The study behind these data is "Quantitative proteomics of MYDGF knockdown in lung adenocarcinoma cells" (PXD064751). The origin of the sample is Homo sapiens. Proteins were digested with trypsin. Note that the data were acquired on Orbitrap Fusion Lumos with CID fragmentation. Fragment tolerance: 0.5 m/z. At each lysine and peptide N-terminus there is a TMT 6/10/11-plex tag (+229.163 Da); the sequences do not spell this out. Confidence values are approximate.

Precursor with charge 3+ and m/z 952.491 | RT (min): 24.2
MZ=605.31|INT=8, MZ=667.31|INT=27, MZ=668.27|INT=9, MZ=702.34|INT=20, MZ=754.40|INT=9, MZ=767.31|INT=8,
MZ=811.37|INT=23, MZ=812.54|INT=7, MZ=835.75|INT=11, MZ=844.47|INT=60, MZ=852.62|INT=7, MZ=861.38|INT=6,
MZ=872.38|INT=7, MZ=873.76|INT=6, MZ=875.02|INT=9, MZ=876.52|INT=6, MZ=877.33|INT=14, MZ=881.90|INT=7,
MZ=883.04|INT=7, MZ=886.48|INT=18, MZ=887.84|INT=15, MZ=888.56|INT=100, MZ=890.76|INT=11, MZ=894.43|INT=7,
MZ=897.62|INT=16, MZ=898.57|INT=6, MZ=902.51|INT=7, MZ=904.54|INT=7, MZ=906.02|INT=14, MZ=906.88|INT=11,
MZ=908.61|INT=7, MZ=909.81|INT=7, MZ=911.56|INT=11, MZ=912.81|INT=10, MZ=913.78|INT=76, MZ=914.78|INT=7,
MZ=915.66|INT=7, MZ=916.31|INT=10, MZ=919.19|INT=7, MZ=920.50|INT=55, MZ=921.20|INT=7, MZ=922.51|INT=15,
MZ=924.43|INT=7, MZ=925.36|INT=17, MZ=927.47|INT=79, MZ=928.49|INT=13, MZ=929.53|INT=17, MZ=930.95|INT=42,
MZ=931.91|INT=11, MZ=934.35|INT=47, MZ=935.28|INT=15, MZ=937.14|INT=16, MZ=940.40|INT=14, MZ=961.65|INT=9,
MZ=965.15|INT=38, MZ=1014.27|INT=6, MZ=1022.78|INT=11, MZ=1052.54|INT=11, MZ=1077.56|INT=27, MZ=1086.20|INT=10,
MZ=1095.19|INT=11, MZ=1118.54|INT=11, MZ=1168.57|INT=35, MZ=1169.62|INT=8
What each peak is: y7 667.31; y8 754.40; y9 811.37; y10 924.43; y12 1052.54; y17^2 767.31; y19^2 844.47; y20^2 887.84; y22^2 965.15; y25^2 1077.56; b5 702.34; b8 927.47; b11 1168.57; b18^2 902.51; b19^2 930.95; b23^2 1095.19; b23-18^2 1086.20; y7 isotope 668.27; y9 isotope 812.54; b8 isotope 928.49; b11 isotope 1169.62
Matches:
* GFPGNPGAPGSPGPAGQQGAIGSP(ox)GPAGPR (0.30)